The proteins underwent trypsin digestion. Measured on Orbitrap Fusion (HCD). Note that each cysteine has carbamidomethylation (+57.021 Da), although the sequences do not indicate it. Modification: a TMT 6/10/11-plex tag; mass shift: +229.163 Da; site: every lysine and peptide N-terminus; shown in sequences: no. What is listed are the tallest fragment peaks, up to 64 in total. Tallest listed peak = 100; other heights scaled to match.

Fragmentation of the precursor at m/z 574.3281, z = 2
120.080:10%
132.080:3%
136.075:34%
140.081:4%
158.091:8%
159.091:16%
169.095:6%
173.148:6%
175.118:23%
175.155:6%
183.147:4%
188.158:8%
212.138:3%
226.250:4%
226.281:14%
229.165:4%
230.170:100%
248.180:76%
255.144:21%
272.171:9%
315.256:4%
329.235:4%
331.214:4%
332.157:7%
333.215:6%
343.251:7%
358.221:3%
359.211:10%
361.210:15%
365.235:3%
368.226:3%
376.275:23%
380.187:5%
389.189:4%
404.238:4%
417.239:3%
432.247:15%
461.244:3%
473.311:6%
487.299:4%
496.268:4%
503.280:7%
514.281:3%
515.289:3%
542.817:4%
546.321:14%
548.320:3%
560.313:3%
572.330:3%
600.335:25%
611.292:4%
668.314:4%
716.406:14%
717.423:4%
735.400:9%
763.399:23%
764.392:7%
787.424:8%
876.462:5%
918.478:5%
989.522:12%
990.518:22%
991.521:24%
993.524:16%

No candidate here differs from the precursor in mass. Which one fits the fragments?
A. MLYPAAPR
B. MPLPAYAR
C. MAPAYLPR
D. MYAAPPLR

C (MAPAYLPR).

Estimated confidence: 99%
Fragment ions:
mz,ion
175.118,y1
272.171,y2
548.320,y4
716.406,y6
361.210,b1
432.247,b2
600.335,b4
763.399,b5
158.091,y1-NH3
255.144,y2-NH3
368.226,y3-NH3
333.215,a1
735.400,a5
332.157,internal-PAY
136.075,imm(Y)
230.170,whole tag